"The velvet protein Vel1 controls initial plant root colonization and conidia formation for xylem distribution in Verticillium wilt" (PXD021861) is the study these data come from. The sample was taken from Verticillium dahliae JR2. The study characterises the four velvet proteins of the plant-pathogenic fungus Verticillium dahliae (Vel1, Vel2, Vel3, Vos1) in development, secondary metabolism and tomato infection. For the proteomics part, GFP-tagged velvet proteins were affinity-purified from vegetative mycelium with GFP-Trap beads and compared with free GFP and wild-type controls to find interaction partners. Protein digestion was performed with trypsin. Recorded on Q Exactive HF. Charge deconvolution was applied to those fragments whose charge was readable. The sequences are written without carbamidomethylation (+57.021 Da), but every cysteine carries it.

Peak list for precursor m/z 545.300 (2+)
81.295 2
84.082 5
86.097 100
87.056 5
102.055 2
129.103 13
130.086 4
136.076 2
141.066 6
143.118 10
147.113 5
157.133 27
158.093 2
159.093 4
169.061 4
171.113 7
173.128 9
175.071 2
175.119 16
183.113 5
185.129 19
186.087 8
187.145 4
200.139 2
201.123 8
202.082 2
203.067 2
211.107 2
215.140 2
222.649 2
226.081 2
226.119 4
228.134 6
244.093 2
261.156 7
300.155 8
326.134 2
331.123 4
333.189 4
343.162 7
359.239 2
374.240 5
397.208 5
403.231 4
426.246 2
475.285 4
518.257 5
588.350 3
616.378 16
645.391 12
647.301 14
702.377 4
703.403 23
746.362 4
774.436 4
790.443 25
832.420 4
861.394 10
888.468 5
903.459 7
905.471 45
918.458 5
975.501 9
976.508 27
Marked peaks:
ion	m/z
y1+	175.12
y6+	616.38
y8+	790.44
y9+	905.47
y10+	976.51
b2+	185.13
b3+	300.16
y1-NH3+	158.09
a2+	157.13
int TV-CO	173.13
int SS	175.07
int TV-H2O	183.11
int TV	201.12
int DS	203.07
immonium L/I	86.10
Suggested sequence: IADSSAGTVIR - 99%
Chemical formula: C45H80N14O17; Monoisotopic mass: 1088.5826 Da; Share of listed intensity explained: 55%; Backbone bonds with an ion: 5 of 10; Residues whose order the peaks leave open: A6-I10